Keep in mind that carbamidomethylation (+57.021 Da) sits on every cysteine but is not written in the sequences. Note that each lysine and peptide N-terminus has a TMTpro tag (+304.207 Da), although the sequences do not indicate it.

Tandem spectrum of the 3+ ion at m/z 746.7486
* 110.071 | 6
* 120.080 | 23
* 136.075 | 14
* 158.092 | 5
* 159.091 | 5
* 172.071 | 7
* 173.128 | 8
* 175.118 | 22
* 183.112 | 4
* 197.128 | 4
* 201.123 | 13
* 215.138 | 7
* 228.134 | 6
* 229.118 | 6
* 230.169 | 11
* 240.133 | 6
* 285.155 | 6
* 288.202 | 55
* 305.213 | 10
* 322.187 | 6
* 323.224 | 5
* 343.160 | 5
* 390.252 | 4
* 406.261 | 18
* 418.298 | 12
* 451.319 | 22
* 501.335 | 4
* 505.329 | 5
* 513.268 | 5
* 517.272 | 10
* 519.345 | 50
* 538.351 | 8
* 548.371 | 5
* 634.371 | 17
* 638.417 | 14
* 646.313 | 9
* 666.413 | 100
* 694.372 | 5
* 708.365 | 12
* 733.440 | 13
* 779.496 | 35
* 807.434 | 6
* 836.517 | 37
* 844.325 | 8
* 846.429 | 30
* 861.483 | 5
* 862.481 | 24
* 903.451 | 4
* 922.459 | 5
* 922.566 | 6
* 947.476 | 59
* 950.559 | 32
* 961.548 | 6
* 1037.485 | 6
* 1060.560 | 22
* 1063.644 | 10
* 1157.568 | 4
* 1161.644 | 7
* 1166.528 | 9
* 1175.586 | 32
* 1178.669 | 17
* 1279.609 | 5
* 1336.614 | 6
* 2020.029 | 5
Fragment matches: 120.080 = imm F, 158.092 = y1-NH3, 172.071 = GN internal, 173.128 = TV-CO internal, 175.118 = y1, 183.112 = TV-H2O internal, 197.128 = IT-H2O internal, 201.123 = TV internal, 215.138 = IT internal, 228.134 = NL internal, 229.118 = LD internal, 285.155 = LGN internal, 288.202 = y2, 305.213 = whole tag, 343.160 = NLD internal, 406.261 = b1, 501.335 = b2-H2O, 517.272 = y4, 519.345 = b2, 638.417 = a3, 646.313 = y5, 666.413 = b3, 779.496 = b4, 836.517 = b5, 846.429 = y7, 922.566 = a6, 947.476 = y8, 950.559 = b6, 1060.560 = y9, 1063.644 = b7, 1157.568 = y10-H2O, 1161.644 = b8-NH3, 1175.586 = y10, 1178.669 = b8
Best match: TLFLGNLDITVTENDLR, probability 99%
Elemental formula: C93[13C]7H165N23[15N]2O32
Calculated mass: 2237.2228 Da
Precursor error: +0.5 ppm
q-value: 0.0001
Residues the ladder does not order: V11-T12, N14-D15
Probably co-isolated: SLEVEVLEDDVSAVEFR, 3+, precursor 747.39. Ions: 322.187 = y2, 505.329 = b2, 634.371 = b3, 708.365 = y6, 733.440 = b4, 807.434 = y7, 862.481 = b5, 922.459 = y8, 961.548 = b6, 1037.485 = y9, 1166.528 = y10, 1279.609 = y11

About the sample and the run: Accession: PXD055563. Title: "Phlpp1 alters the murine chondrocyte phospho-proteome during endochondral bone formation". The sample analysed here came from Mus musculus. The sample: material: chondrocytes; extract: total protein (unenriched); fraction: 11. Enzymatic digestion was performed using trypsin. Instrument: Orbitrap Fusion Lumos.